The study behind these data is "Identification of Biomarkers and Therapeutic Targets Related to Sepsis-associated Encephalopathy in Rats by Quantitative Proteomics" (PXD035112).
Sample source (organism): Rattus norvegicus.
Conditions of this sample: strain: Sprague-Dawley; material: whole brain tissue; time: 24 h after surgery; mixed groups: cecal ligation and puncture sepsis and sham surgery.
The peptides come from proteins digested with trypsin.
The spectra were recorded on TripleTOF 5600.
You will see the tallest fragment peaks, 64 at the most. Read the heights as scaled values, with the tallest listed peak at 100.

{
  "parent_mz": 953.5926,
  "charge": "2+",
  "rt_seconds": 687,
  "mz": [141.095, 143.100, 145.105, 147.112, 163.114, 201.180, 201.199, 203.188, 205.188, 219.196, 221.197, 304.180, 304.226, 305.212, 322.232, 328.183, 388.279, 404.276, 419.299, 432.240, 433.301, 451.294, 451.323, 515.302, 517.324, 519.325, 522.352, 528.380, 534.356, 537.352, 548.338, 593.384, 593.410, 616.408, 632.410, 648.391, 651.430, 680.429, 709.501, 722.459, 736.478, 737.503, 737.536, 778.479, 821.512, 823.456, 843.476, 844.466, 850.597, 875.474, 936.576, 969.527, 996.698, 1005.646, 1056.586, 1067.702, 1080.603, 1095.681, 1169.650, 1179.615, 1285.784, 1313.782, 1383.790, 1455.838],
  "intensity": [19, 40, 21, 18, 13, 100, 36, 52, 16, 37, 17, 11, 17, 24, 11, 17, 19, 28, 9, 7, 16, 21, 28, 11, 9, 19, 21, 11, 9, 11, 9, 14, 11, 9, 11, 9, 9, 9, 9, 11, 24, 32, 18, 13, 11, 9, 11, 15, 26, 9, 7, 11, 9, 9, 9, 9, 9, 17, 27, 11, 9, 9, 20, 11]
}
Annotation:
- y1 +K[+304.2054], 451.323
- y2 +A, 522.352
- y3 +A, 593.384
- y4 +S, 680.429
- y7 +SAM, 969.527
- y8 +S, 1056.586
- y9 +L, 1169.650
- b1 +[+304.2054]-K[+304.2054], 737.503
- b2 +L, 850.597
- b5 +SSA, 1095.681
- b7 +MS, 1313.782
- b9 +AA, 1455.838
- b7-H2O^2, 648.391
- a5, 1067.702
- intact tag, 305.212
Ranked matches: {"[+304.2054]-K[+304.2054]LSSAMSAAK[+304.2054]": 0.99}
PTMs: an iTRAQ 8-plex tag on the N-terminus, an iTRAQ 8-plex tag on K1 and an iTRAQ 8-plex tag on K10
Elemental formula: C62[13C]21H148N21[15N]3O23S
Theoretical neutral mass: 1905.1485 Da
Precursor mass error: +11.6 ppm
Explained intensity: 23%
Source protein: Malate dehydrogenase, cytoplasmic (Mdh1, O88989)
Position in protein: 239-248
Organism: Rattus norvegicus
Measured neutral mass: 1905.171 Da